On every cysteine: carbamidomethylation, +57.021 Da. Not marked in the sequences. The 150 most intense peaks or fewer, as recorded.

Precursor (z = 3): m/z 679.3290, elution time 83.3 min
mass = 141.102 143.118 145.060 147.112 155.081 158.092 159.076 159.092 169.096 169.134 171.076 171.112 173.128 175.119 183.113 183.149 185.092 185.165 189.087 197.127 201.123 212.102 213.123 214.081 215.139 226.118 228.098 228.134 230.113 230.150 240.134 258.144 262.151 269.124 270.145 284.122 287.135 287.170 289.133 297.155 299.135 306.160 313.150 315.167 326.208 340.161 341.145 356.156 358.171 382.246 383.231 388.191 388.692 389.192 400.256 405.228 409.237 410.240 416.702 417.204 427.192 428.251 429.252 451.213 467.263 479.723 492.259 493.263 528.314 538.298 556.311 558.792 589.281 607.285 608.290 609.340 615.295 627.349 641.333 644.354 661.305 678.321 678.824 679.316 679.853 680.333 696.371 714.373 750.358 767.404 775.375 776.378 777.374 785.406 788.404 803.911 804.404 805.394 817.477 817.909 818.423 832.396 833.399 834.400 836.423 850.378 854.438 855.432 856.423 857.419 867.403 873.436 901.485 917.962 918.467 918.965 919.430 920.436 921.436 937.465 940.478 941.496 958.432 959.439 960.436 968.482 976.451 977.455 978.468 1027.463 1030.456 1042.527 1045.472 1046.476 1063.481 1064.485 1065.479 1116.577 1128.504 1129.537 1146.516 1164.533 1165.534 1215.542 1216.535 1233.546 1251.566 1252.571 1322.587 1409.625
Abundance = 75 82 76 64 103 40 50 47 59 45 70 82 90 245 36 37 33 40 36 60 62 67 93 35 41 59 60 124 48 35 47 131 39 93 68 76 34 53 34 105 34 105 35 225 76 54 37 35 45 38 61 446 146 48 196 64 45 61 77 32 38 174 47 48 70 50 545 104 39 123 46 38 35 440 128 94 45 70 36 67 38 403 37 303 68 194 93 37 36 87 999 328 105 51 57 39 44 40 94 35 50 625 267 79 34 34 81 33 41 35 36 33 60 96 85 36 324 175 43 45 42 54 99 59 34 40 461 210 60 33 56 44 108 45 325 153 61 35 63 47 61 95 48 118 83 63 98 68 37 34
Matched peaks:
y1+ +R: 175.119
y2+ +M: 306.160
y3+ +V: 405.228
y4+ +S: 492.259
y5+ +D: 607.285
y7+ +PA: 775.375
y7++: 388.191
y8+ +G: 832.396
y8++: 416.702
y9+ +S: 919.430
y10+ +G: 976.451
y11+ +S: 1063.481
y12+ +T: 1164.533
y13+ +S: 1251.566
y14+ +A: 1322.587
y15+ +S: 1409.625
b2+ +SG: 145.060
b3+ +L: 258.144
b4+ +G: 315.167
b5+ +L: 428.251
b7+ +GA: 556.311
b8+ +A: 627.349
b9+ +S: 714.373
b10+ +A: 785.406
y1-NH3+: 158.092
y2-NH3+: 289.133
y5-H2O+: 589.281
y9-H2O++: 451.213
y10-H2O+: 958.432
y10-H2O++: 479.723
y11-H2O+: 1045.472
y12-H2O+: 1146.516
y13-H2O+: 1233.546
y21-H2O++: 937.465
b3-H2O+: 240.134
b4-H2O+: 297.155
b5-H2O+: 410.240
b6-H2O+: 467.263
b7-H2O+: 538.298
b8-H2O+: 609.340
b9-H2O+: 696.371
b10-H2O+: 767.404
b11-H2O+: 854.438
a3+: 230.150
a4+: 287.170
a5+: 400.256
a7+: 528.314
int. PA-CO: 141.102
int. GL-CO: 143.118
int. GP: 155.081
int. AS: 159.076
int. PA: 169.096
int. ST-H2O: 171.076
int. GL: 171.112
int. ST: 189.087
int. AAS-H2O: 212.102
int. GPA: 226.118
int. GLG: 228.134
int. AAS: 230.113
int. PAD: 284.122
int. GAAS: 287.135
int. GSGP: 299.135
int. SGPA: 313.150
int. GPAD: 341.145
y7++ iso1: 388.692
y7++ iso2: 389.192
y8++ iso1: 417.204
b5+ iso1: 429.252
y4+ iso1: 493.263
y5+ iso1: 608.290
y7+ iso1: 776.378
y7+ iso2: 777.374
y8+ iso1: 833.399
y8+ iso2: 834.400
y9+ iso1: 920.436
y9+ iso2: 921.436
y10-H2O+ iso1: 959.439
y10-H2O+ iso2: 960.436
y10+ iso1: 977.455
y11-H2O+ iso1: 1046.476
y11+ iso1: 1064.485
y11+ iso2: 1065.479
y12+ iso1: 1165.534
y13+ iso1: 1252.571
First choice: SGLGLGAASASTSGSGPADSVMR
Estimated confidence: very high
Mods: none; Molecular formula: C81H138N26O33S; Backbone bonds with an ion: 19 of 22; From protein: Microtubule-associated protein 6 (Map6, Q7TSJ2)

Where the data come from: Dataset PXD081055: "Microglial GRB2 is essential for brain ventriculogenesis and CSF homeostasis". This sample is of Mus musculus origin. The sample: material: whole brain; genotype: microglia-specific Grb2 knockout (Cx3cr1-Cre Grb2 fl/fl); health: hydrocephalus. The proteins had been digested by trypsin. Fragment spectra were generated by HCD and measured on Q Exactive Plus.